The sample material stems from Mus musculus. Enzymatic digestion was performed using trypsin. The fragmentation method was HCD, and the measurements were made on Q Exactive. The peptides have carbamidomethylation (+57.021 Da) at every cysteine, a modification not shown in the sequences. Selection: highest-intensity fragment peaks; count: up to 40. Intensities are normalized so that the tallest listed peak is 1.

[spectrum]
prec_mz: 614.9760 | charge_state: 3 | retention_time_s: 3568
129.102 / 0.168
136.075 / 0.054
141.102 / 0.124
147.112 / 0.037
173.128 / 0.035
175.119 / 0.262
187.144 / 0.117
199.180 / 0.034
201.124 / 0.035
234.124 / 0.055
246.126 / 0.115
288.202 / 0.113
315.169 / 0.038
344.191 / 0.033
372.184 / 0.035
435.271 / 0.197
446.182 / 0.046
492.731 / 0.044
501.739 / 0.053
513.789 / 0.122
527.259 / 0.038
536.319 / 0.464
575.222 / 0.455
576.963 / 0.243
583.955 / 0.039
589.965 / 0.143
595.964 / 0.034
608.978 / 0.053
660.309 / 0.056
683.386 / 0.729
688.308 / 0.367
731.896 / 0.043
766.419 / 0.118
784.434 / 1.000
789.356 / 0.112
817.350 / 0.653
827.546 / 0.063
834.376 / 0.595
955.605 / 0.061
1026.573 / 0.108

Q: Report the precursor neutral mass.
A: 1841.906 Da, where the mass equals 3 times (m/z − 1.00728).

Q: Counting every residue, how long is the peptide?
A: Residues: 13.

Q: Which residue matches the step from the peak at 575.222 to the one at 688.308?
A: The gap is 113.086, which matches leucine or isoleucine (L/I), residue mass 113.084.

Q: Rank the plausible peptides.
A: RCEELEK[+114.0429]TFTFLR 0.99

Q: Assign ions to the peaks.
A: y(6) = 784.434, y(5) = 683.386, b(6) = 817.350, y(4) = 536.319, b(4) = 575.222, b(5) = 688.308, y(1) = 175.119, y(3) = 435.271, y(7) 2+ = 513.789, y(6)-H2O = 766.419, y(2) = 288.202, a(6) = 789.356, y(7) = 1026.573, a(5) = 660.309, precursor-H2O 3+ = 608.978, b(3) = 446.182, internal EK[+114.0429] = 372.184, internal K[+114.0429]T = 344.191

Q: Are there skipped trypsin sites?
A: 1, C-terminal to R1.

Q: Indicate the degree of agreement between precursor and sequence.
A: The calculated value is m/z 614.9771, and the resulting error is -1.8 ppm.